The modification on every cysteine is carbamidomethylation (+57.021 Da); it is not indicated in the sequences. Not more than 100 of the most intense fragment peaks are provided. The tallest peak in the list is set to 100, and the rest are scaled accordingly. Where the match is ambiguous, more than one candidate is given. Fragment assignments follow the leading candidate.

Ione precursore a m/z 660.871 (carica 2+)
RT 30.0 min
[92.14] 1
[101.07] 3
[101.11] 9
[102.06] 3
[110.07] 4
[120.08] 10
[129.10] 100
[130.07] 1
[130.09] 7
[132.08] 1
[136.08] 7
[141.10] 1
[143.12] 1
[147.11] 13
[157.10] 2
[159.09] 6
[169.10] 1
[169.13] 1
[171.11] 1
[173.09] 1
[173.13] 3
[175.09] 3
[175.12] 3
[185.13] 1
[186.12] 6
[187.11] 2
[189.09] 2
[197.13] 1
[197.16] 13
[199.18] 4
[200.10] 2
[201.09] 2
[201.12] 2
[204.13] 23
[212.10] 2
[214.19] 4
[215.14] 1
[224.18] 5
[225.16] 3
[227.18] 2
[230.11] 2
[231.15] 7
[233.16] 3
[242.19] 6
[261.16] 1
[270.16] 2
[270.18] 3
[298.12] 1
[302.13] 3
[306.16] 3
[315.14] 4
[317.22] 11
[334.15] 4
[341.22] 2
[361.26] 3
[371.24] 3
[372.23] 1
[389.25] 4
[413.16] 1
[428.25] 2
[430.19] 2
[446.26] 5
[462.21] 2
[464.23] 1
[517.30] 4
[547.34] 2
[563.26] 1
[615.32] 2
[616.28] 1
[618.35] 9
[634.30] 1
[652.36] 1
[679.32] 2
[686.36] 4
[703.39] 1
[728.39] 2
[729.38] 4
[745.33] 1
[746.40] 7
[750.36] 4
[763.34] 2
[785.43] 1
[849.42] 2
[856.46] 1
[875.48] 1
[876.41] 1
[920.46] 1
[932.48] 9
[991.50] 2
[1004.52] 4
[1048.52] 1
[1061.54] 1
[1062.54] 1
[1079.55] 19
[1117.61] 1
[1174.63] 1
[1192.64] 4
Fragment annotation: y(1) 147.11; y(2) 204.13; y(3) 317.22; y(4) 446.26; y(5) 517.30; y(6) 618.35; y(7) 746.40; y(8) 932.48; y(9) 1079.55; y(10) 1192.64; b(2) 242.19; b(3) 389.25; b(5) 703.39; b(7) 875.48; b(8) 1004.52; b(9) 1117.61; b(10) 1174.63; y(1)-H2O 129.10; y(1)-NH3 130.09; y(2)-H2O 186.12; y(2)-NH3 187.11; y(4)-H2O 428.25; y(7)-H2O 728.39; y(7)-NH3 729.38; y(9)-H2O 1061.54; b(2)-H2O 224.18; b(2)-NH3 225.16; b(3)-H2O 371.24; b(3)-NH3 372.23; a(1) 101.11; a(2) 214.19; a(3) 361.26; prec-NH3(2+) 652.36; int LG-CO 143.12; int LG 171.11; int TA 173.09; int AE 201.09; int QT-H2O 212.10; int QT 230.11; int IF-CO 233.16; int IF 261.16; int TAE 302.13; int FW-CO 306.16; int WQ 315.14; int FW 334.15; int QTAE 430.19; int FWQ 462.21; int FWQT 563.26; imm. Q 101.07; imm. E 102.06; imm. F 120.08; imm. W 159.09; y(9)-H2O iso1 1062.54
Possible peptides:
- KIFWQTAELGK: 0.99
Molecular formula: C63H97N15O16
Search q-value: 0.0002
From protein: M18 family aminopeptidase (Cthe_0726, A3DDD2)
Position in protein: 433-443
Protein's organism: Acetivibrio thermocellus
Precursor neutral mass: 1319.727 Da
Order not shown by the fragments: none

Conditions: The sample: organism: SEM1b microbial consortium (Ruminiclostridium thermocellum, Coprothermobacter proteolyticus, Methanothermobacter thermautotrophicus and others); material: cells from culture; medium: spruce cellulose medium; time: 23 h. Proteolytic enzyme: trypsin. Fragmentation by HCD; spectra measured on Q Exactive.